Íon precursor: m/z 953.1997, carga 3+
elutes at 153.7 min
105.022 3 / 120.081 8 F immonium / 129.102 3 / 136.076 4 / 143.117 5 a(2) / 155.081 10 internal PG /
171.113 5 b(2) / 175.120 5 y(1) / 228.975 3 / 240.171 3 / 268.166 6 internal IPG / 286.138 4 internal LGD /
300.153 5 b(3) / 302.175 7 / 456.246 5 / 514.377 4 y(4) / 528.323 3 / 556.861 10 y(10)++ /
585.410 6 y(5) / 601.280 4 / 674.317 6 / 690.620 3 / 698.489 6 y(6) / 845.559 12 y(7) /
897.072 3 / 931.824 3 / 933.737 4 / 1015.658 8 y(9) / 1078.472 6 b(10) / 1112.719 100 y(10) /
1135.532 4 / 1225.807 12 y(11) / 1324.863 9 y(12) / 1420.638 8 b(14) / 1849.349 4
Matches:
1) GLEADNFAM[+15.9949]LGLGDIVIPGIFIALLLR: 99%
Formula: C133H217N31O36S
Precursor mass error: -1.8 ppm
Backbone bonds with an ion: 13 of 26
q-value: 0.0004
Order taken from the database: G1-L2, A4-L10, G11-D14, G19-I20

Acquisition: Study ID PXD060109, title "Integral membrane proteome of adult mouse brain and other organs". The biological material was derived from Mus musculus. Recorded for this sample: genotype: wild type; material: spleen; extract: integral membrane fraction (carbonate-extracted); time: adult. Digestion of the proteins employed trypsin.